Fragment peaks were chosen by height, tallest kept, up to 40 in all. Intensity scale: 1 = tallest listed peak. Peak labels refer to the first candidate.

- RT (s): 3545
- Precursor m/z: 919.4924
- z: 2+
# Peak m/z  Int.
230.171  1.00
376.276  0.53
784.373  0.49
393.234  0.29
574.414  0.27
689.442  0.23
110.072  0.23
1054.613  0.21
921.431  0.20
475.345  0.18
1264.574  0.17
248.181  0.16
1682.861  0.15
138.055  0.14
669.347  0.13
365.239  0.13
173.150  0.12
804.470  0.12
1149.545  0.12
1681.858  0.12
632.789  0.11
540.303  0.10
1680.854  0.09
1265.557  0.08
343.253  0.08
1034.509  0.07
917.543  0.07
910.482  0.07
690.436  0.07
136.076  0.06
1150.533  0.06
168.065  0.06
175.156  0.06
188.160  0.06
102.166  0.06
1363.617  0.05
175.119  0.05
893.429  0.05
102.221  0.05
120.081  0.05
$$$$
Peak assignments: 110.07 = immonium H | 120.08 = immonium F | 136.08 = immonium Y | 230.17 = intact tag | 365.24 = a1 | 376.28 = y1 | 393.23 = b1 | 475.35 = y2 | 540.30 = b2 | 574.41 = y3 | 632.79 = b8^2 | 669.35 = b3 | 689.44 = y4 | 784.37 = b4 | 804.47 = y5 | 910.48 = precursor-18^2 | 921.43 = b5 | 1034.51 = b6 | 1054.61 = y7 | 1149.55 = b7 | 1264.57 = b8
Proposed peptide: [TMT6plex]-YFEDHIDDVVK[TMT6plex] 0.99
Calculated mass: 1836.9664 Da | Cleavages seen: 10 of 10 | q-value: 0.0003 | Source protein: IQ motif containing GTPase activating protein 1 (IQGAP1, A0A669CAF0) | Position in protein: 796-806 | Species: Oreochromis niloticus | Order not fixed by the main ion series: none

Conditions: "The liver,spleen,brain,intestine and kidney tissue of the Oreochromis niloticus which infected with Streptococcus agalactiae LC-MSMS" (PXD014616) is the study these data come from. Sample: Oreochromis niloticus niloticus. Sample details: fraction: 5. The peptides come from proteins digested with trypsin. These are HCD spectra acquired on Q Exactive.